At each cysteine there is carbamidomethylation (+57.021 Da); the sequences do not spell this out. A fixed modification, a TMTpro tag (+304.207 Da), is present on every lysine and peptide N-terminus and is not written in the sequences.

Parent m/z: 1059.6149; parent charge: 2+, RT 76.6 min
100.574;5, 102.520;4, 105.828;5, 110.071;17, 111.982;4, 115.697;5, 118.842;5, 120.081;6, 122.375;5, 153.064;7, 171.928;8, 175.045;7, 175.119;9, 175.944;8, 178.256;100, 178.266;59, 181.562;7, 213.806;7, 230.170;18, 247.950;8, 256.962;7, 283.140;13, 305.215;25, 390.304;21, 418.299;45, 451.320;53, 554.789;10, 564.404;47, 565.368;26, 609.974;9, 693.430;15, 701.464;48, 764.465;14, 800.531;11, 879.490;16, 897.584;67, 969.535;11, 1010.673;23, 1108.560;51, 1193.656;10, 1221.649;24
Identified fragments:
ion	m/z
y5	897.584
y1	451.320
b7	1108.560
y3	701.464
y2	564.404
b1	418.299
b2	565.368
whole tag	305.215
b8	1221.649
y6	1010.673
a1	390.304
imm H	110.071
b5	879.490
b3	693.430
b4	764.465
y4	800.531
a8	1193.656
imm F	120.081
What it could be:
  LFQADNDLPVHLK 0.99
Modified residues: only the fixed ones
Chemical formula: C85[13C]14H158N20[15N]4O26
Theoretical neutral mass: 2117.2130 Da
Precursor mass error: +1.1 ppm
Share of listed intensity explained: 62%
Cleavages seen: 11 of 12
Observed mass: 2117.215 Da
Order not fixed by the main ion series: N6-D7

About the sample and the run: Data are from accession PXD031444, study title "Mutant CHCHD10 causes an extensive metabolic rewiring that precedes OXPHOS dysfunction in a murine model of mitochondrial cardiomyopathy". Derived from Mus musculus. The sample: material: heart. The enzyme used for digestion was trypsin. MS/MS on Orbitrap Fusion Lumos, fragmentation by HCD.